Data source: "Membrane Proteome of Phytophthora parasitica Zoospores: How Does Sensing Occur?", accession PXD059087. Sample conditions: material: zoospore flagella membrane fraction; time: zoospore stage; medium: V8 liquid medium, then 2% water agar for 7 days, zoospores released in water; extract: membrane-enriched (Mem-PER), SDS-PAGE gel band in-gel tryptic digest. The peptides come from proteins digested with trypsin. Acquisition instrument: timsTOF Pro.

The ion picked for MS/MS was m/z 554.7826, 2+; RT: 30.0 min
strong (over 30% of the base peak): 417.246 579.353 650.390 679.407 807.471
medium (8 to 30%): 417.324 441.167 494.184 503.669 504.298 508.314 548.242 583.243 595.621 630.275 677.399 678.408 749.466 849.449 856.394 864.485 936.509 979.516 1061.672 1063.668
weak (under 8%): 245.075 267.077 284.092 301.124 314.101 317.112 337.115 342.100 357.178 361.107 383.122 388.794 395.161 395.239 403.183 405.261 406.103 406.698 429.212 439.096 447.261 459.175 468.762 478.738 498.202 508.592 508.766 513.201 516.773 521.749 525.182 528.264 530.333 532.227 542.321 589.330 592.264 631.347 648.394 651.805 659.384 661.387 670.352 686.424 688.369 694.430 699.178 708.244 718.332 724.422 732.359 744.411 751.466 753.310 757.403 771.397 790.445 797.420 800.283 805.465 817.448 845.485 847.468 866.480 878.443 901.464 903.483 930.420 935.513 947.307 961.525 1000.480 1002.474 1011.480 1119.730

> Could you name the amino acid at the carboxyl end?
K (lysine).

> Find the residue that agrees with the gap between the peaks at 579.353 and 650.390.
The spacing comes out at 71.037. That corresponds to alanine (A), residue mass 71.037.

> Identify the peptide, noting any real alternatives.
EDDVAALFTK [almost certain]

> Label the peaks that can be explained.
245.08,b2
342.10,b3-H2O
357.18,DVAA internal
441.17,b4-H2O
459.18,b4
508.31,y4
579.35,y5
583.24,b6-H2O
650.39,y6
749.47,y7
847.47,y8-NH3
864.49,y8
979.52,y9

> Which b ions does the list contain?
b2 and b4.

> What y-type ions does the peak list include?
y4, y5, y6, y7, y8 and y9.

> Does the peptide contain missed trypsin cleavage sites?
Zero missed sites.